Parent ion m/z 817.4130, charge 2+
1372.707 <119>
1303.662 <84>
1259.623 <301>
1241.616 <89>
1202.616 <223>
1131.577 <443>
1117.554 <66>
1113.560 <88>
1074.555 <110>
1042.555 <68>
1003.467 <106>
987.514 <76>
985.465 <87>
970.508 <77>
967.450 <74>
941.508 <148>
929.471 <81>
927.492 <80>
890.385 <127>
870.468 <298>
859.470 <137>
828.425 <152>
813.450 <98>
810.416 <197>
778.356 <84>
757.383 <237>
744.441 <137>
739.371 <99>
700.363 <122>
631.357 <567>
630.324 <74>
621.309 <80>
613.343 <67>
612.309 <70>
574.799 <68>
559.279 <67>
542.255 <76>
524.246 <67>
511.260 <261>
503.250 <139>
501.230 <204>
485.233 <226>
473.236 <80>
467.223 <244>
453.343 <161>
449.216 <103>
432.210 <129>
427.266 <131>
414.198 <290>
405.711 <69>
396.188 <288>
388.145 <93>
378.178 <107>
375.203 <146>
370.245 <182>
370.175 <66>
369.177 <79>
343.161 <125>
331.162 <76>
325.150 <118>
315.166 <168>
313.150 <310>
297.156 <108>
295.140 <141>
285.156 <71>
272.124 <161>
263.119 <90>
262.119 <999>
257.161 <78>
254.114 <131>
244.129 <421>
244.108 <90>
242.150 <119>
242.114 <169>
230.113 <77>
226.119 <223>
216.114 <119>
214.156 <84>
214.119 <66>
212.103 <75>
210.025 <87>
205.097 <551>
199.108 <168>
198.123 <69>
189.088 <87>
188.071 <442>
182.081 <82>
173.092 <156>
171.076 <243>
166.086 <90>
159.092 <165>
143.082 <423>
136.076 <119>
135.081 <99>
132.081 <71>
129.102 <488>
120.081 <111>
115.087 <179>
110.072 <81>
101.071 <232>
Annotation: 205.097 -> y1; 262.119 -> y2; 375.203 -> y3; 631.357 -> y5; 744.441 -> y6; 859.470 -> y7; 1074.555 -> y9; 1202.616 -> y11; 1303.662 -> y12; 143.082 -> b2; 244.129 -> b3; 331.162 -> b4; 432.210 -> b5; 503.250 -> b6; 890.385 -> b10; 1003.467 -> b11; 1259.623 -> b13; 1372.707 -> b14; 244.108 -> y2-H2O; 970.508 -> y8-NH3; 226.119 -> b3-H2O; 313.150 -> b4-H2O; 414.198 -> b5-H2O; 485.233 -> b6-H2O; 542.255 -> b7-H2O; 985.465 -> b11-H2O; 1113.560 -> b12-H2O; 1241.616 -> b13-H2O; 621.309 -> b13-H2O 2+; 115.087 -> a2; 171.076 -> int. TS-H2O; 173.092 -> int. AT; 189.088 -> int. TS; 212.103 -> int. TAG-H2O; 214.156 -> int. QI-CO; 230.113 -> int. TAG; 242.150 -> int. QI; 257.161 -> int. KQ; 370.245 -> int. IKQ; 388.145 -> int. GSQD; 427.266 -> int. KQIG; 101.071 -> imm. Q; 159.092 -> imm. W
Candidate: AATSTAGSQDIKQIGW (99%)
Mods: none
Elemental formula: C70H112N20O25
Calculated monoisotopic mass: 1632.8107 Da
Error: +0.4 ppm
Backbone bonds with an ion: 12 of 15
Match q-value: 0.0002
Species: Homo sapiens
Observed mass: 1632.811 Da
Order not shown by the fragments: S8-Q9, K12-Q13

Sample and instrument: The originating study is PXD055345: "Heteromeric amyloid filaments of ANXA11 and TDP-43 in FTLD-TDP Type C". Sample source (organism): Homo sapiens. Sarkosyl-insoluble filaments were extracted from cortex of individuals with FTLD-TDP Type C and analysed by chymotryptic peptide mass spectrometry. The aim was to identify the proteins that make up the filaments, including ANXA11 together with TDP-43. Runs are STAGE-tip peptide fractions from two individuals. Sample details: material: prefrontal cortex, sarkosyl-insoluble filament extract; clinical group: FTLD-TDP type C; extract: sarkosyl-insoluble, chymotrypsin digest; fraction: 3. Cleaved with chymotrypsin. Acquisition: HCD on Q Exactive Plus.